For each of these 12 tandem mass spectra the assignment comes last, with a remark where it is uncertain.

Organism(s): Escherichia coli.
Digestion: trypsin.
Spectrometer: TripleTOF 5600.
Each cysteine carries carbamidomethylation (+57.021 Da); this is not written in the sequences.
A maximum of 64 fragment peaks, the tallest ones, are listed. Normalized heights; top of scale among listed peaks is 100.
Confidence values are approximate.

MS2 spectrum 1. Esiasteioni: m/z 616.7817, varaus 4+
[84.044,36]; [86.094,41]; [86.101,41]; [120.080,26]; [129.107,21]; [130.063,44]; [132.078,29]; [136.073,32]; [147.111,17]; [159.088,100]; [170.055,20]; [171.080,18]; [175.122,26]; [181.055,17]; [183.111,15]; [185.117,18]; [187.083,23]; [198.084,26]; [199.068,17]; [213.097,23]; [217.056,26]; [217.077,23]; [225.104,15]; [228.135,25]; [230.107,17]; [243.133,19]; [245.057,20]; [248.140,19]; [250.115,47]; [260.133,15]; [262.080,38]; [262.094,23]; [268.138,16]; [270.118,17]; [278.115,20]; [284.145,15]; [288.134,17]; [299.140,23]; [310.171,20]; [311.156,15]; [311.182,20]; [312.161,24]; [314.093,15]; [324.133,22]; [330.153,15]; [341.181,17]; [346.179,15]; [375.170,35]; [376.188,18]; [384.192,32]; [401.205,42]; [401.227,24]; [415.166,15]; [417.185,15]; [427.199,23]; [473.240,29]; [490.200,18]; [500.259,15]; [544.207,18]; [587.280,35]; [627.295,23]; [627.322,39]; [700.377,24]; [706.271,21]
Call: M(+15.99)NIDTDTQWATWEGVLNYYK
Confidence in the match: 90%
Backbone bonds with an ion: 8 of 19
Explained peaks:
E-H2O immonium: 84.044
L/I immonium: 86.094
Y immonium: 136.073
y1+: 147.111
b2-NH3+: 245.057
y2+: 310.171
b3+: 375.170
y3+: 473.240
b4+: 490.200
y4+: 587.280
y5+: 700.377
b6+: 706.271

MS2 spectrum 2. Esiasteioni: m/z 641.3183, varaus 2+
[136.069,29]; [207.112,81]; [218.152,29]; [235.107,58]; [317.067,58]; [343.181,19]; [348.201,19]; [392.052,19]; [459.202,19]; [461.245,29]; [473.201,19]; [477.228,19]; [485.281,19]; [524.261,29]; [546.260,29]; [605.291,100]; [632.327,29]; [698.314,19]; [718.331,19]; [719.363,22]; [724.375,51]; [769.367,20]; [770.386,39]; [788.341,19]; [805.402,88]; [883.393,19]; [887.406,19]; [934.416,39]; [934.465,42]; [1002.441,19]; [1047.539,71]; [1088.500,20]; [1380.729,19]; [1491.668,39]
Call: SFLESLGSDQAK
Confidence in the match: 90%
Backbone bonds with an ion: 5 of 11
Explained peaks:
a2+: 207.112
y2+: 218.152
b2+: 235.107
b4+: 477.228
y10++: 524.261
b5-H2O+: 546.260
y6+: 605.291
y8+: 805.402
y9+: 934.465
y10+: 1047.539

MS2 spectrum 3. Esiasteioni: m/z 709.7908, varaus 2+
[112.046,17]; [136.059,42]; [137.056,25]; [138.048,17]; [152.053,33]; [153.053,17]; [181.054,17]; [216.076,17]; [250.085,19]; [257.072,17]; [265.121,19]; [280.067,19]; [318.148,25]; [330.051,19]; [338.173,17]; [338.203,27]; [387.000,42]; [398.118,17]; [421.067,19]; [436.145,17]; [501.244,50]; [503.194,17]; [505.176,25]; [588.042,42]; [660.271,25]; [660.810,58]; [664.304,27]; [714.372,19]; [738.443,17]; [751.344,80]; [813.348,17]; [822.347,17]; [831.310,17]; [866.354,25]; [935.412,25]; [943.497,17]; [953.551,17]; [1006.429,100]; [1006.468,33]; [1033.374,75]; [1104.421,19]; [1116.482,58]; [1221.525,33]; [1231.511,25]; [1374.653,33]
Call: VSQAS(+79.97)DSYYYR
Confidence in the match: 98%
Backbone bonds with an ion: 6 of 10
Explained peaks:
y3+: 501.244
y4+: 664.304
y5+: 751.344
y6+: 866.354
y8-H3PO4+: 1006.429
y7+: 1033.374
y8+: 1104.421
y10-H3PO4+: 1221.525

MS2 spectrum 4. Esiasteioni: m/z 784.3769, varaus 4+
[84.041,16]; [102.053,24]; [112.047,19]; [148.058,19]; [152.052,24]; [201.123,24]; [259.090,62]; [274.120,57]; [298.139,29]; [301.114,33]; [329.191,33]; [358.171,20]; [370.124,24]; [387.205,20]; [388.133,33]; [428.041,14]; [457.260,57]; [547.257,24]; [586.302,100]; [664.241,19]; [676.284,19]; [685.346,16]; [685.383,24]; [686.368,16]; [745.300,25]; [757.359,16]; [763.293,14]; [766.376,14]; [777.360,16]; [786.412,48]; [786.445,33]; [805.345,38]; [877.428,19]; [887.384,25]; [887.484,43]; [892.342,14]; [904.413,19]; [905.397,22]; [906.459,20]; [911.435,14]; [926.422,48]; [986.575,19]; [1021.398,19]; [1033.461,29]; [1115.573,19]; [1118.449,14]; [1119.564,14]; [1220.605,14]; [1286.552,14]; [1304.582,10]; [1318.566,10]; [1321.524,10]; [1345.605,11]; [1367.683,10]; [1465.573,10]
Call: ICLFTVS(+79.97)DDGHLVAQDPAEVTTVEGAGPR
Confidence in the match: 55%
Close rivals: ICLFT(+79.97)VSDDGHLVAQDPAEVTTVEGAGPR, 30%
The peaks do not settle the modification site.
Explained peaks for the first candidate:
b2+: 274.120
int PAE: 298.139
y3+: 329.191
b3+: 387.205
y5+: 457.260
y6+: 586.302
y8+: 786.412
b16-H3PO4++: 877.428
b9-H3PO4+: 1033.461
y11+: 1115.573

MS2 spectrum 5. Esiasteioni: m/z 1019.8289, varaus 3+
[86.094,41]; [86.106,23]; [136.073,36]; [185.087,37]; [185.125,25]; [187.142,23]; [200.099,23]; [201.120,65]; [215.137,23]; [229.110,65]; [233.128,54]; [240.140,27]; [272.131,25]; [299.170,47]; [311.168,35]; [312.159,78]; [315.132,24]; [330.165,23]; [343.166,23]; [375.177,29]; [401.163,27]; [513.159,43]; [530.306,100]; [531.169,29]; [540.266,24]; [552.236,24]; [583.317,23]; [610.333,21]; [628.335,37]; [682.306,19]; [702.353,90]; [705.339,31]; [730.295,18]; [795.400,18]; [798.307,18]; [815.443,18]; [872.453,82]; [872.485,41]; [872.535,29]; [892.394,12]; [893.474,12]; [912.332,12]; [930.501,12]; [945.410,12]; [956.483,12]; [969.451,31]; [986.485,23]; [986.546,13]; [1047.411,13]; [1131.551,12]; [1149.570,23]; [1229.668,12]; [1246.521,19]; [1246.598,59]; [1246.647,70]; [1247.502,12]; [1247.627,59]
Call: DLTINALAQDDNGEIIDPYNGLGDLQNR
Confidence in the match: 90%
Backbone bonds with an ion: 9 of 27
Explained peaks:
L/I immonium: 86.094
Y immonium: 136.073
a2+: 201.120
int LT: 215.137
y2-NH3+: 272.131
int INA: 299.170
b3-H2O+: 312.159
int AQD: 315.132
b3+: 330.165
y6-NH3++: 343.166
y4+: 530.306
b5-NH3+: 540.266
b6+: 628.335
y6+: 702.353
y7+: 815.443
y8+: 872.453
y9+: 986.485
y10-H2O+: 1131.551
y10+: 1149.570
y11+: 1246.598

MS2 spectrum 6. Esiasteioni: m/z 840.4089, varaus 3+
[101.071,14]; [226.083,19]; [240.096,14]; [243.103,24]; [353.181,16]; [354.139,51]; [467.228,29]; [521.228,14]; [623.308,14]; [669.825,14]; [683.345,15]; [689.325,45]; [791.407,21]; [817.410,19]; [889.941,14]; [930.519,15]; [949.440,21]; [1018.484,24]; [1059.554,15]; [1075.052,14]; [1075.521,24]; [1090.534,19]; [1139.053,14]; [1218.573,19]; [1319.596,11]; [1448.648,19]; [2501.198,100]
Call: QNQLEQLAEQYDELKHEFEK
Confidence in the match: 90%
Backbone bonds with an ion: 7 of 19
Explained peaks:
a1+: 101.071
b2-NH3+: 226.083
b3-NH3+: 354.139
b4-NH3+: 467.228
int YDEL: 521.228
y5+: 689.325
y6+: 817.410
y14++: 889.941
y7+: 930.519
y16++: 1018.484
y8+: 1059.554
y18++: 1139.053
y11-NH3+: 1448.648

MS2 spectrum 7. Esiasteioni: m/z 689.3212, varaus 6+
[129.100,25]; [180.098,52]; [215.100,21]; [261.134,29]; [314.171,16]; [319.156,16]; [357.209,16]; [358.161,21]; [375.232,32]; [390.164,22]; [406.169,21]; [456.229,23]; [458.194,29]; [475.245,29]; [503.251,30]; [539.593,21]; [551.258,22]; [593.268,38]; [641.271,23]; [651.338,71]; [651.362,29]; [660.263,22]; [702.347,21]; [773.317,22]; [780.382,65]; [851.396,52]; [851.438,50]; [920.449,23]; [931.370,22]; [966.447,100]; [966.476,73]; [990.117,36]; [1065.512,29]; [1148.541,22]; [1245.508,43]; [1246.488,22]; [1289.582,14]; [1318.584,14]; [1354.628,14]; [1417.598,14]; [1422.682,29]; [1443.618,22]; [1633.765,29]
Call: LM(+15.99)EIAQQQHAQQQTAGADASANNAKDDDVVDAEFEEVK
Confidence in the match: 60%
Close rivals: another sequence or form, 40%
Explained peaks:
int EIA: 314.171
y3-H2O+: 357.209
int EEV: 358.161
b3+: 390.164
b4+: 503.251
y5+: 651.338
b6+: 702.347
y6+: 780.382
y8+: 966.447
y9+: 1065.512
b10-H2O+: 1148.541
b12+: 1422.682
b14-H2O+: 1633.765

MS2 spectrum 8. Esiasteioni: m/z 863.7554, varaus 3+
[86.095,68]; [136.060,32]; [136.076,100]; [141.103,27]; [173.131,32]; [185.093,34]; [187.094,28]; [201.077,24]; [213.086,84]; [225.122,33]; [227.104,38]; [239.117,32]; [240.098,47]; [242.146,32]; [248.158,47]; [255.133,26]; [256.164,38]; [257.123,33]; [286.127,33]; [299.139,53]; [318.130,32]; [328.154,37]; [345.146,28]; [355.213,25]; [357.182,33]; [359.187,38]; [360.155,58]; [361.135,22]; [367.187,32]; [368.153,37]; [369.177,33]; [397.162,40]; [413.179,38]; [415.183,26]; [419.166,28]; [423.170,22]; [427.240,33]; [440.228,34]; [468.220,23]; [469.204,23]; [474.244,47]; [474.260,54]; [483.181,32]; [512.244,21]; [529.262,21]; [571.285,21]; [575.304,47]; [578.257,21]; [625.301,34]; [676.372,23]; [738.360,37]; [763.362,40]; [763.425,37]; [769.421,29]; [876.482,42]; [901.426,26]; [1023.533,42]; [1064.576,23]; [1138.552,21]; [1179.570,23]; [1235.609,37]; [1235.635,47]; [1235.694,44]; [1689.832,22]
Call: LAAEEGVVALGETGLDYYYTPETK
Confidence in the match: 90%
Backbone bonds with an ion: 7 of 23
Explained peaks:
L/I immonium: 86.095
Y immonium: 136.076
int ALG: 242.146
y2+: 248.158
b3+: 256.164
y3-H2O+: 359.187
int EEGV: 415.183
y4+: 474.260
y5+: 575.304
y6+: 738.360
b8+: 769.421
y7+: 901.426

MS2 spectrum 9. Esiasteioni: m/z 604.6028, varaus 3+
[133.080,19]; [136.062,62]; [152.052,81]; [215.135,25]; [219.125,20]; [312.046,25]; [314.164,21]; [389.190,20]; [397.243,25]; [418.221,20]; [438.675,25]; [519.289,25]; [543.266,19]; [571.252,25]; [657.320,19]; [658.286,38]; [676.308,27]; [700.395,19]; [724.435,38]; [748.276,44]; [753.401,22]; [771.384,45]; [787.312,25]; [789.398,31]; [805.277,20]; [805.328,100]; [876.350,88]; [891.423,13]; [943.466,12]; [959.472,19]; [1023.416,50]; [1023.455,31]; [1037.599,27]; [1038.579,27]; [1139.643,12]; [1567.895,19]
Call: EAYGPASIFAGSY(+79.97)GWR
Confidence in the match: 90%
Backbone bonds with an ion: 4 of 15
Explained peaks:
y3+: 418.221
y7++: 438.675
b6-H2O+: 571.252
b7-H2O+: 658.286
y5+: 748.276
y7+: 876.350
y8+: 1023.416

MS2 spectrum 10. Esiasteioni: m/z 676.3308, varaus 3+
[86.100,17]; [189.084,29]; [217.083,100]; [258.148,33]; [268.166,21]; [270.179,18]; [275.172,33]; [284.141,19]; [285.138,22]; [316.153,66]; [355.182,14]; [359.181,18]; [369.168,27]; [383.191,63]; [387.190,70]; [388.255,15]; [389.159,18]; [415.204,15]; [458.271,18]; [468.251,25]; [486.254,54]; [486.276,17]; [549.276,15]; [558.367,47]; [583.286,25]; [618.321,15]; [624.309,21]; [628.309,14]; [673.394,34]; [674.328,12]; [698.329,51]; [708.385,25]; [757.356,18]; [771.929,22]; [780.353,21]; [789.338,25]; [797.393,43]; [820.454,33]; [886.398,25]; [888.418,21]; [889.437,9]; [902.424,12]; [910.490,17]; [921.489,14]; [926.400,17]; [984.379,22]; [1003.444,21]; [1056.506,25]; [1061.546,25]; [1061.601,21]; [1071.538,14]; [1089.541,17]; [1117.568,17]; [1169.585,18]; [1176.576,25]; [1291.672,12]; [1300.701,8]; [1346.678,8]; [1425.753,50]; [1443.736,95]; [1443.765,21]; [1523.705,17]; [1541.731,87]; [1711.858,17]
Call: SEVAVPGIDAS(+79.97)TFDGIIQK
Confidence in the match: 75%
Close rivals: SEVAVPGIDAST(+79.97)FDGIIQK, 20%
The peaks do not settle the modification site.
Explained peaks for the first candidate:
a2+: 189.084
b2+: 217.083
y2-NH3+: 258.148
int AVP: 268.166
y2+: 275.172
b3+: 316.153
int PGID: 383.191
b4+: 387.190
y3+: 388.255
b5-H2O+: 468.251
b5+: 486.254
y5+: 558.367
y6+: 673.394
y7+: 820.454
y8+: 921.489
y10-H3PO4+: 1061.546
y11-H3PO4+: 1176.576
y13-H3PO4+: 1346.678
y14-H3PO4+: 1443.736
y14-H2O+: 1523.705
y14+: 1541.731
y16+: 1711.858

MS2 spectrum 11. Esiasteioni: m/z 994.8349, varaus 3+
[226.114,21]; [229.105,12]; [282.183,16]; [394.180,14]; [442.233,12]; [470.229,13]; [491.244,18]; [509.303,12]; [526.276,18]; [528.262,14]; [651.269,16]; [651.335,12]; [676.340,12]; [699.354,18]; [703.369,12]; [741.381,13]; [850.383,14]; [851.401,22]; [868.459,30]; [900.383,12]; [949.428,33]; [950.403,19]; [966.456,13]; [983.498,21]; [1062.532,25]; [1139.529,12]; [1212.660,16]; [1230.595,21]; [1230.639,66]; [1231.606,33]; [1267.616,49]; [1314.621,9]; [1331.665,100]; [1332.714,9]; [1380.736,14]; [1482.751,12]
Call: DKPEDAVLDVQGIATVTPAIVQACTQDK
Confidence in the match: 90%
Backbone bonds with an ion: 9 of 27
Explained peaks:
b2-H2O+: 226.114
int PAI: 282.183
a4+: 442.233
b4+: 470.229
y4+: 491.244
y5+: 651.269
y7+: 850.383
b8-NH3+: 851.401
y8+: 949.428
b9-NH3+: 966.456
y9+: 1062.532
y11+: 1230.595
b12+: 1267.616
y12-NH3+: 1314.621
y12+: 1331.665

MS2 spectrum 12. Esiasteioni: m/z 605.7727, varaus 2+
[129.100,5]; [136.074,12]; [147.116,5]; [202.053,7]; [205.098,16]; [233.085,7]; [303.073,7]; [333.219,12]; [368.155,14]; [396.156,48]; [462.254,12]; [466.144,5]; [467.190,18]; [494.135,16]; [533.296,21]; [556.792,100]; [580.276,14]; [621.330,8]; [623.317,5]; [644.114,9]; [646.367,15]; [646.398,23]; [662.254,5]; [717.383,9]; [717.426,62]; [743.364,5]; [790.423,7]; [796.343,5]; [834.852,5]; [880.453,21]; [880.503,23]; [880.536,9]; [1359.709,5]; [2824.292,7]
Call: S(+79.97)YYALAESVK
Confidence in the match: 99%
Backbone bonds with an ion: 6 of 9
Explained peaks:
Y immonium: 136.074
y1+: 147.116
a2+: 303.073
y3+: 333.219
b3-H3PO4+: 396.156
y4+: 462.254
a3+: 466.144
b4-H3PO4+: 467.190
b3+: 494.135
y5+: 533.296
p-H3PO4++: 556.792
b5-H3PO4+: 580.276
y6+: 646.367
y7+: 717.426